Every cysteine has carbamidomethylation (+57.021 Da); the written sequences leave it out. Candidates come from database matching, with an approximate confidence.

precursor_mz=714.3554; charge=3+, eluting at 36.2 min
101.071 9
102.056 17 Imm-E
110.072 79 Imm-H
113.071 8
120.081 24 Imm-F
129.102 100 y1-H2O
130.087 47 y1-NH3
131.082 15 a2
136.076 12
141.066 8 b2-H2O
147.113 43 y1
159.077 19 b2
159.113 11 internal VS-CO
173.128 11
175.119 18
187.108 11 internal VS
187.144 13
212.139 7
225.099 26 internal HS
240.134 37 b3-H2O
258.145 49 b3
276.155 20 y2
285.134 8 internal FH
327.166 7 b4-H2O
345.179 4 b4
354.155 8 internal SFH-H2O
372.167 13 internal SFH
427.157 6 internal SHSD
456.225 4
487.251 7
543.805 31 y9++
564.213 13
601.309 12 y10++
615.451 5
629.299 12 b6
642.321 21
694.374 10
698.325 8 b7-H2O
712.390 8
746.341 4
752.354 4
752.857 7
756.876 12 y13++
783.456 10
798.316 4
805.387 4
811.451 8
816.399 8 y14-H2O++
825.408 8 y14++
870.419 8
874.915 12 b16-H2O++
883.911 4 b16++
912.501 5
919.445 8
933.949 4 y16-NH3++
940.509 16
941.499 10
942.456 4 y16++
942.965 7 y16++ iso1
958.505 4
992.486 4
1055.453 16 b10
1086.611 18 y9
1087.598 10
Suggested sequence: GTVSFHSHSDHRFLGTVEK
Reliability: 99%
PTMs: none
Precursor mass error: -0.3 ppm
Order not fixed by the main ion series: G1-T2, S7-S9, H11-T16

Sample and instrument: Biological source: Homo sapiens. Recorded for this sample: material: peripheral blood mononuclear cells; treatment: untreated control; extract: cytoplasmic proteins; method: LC-MS/MS, Q Exactive. Cleavage enzyme: trypsin. Fragmentation used: HCD.